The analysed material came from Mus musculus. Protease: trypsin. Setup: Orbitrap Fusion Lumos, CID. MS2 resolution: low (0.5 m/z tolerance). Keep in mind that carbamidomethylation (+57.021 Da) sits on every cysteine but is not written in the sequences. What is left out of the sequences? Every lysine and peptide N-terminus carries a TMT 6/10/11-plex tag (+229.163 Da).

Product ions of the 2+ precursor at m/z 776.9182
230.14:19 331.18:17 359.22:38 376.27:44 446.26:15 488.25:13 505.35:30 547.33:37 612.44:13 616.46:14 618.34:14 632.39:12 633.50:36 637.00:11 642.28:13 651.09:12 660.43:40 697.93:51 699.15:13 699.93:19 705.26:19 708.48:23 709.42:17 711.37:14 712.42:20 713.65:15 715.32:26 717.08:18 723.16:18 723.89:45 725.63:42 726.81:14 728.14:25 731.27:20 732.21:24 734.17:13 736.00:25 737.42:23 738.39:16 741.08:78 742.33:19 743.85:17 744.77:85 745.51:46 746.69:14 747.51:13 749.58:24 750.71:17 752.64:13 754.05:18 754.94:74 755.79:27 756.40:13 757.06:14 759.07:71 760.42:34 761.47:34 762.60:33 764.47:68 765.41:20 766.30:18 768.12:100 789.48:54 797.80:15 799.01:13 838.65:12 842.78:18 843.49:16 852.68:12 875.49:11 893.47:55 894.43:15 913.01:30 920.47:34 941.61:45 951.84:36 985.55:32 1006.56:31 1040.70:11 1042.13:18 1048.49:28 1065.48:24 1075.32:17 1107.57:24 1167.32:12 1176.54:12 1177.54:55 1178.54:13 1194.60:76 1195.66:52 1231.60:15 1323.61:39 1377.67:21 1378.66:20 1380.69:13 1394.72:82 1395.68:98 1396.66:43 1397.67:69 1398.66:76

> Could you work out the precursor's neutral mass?
1551.822 Da = 2 × (m/z − 1.00728).

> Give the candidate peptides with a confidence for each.
  ESTLEMQEK (high)

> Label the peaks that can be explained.
768.12: precursor-H2O(2+), 1194.60: y8, 764.47: y4, 893.47: y5, 1177.54: b8, 789.48: b5, 1195.66: y8 isotope, 376.27: y1, 660.43: b4, 359.22: b1, 547.33: b3, 633.50: y3, 920.47: b6, 1006.56: y6, 505.35: y2, 1048.49: b7, 1107.57: y7, 765.41: y4 isotope, 331.18: a1, 446.26: b2, 894.43: y5 isotope, 642.28: b4-H2O, 488.25: y2-NH3, 1178.54: b8 isotope, 632.39: a4, 875.49: y5-H2O

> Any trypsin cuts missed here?
Count: 0.

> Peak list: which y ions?
y1, y2, y3, y4, y5, y6, y7 and y8.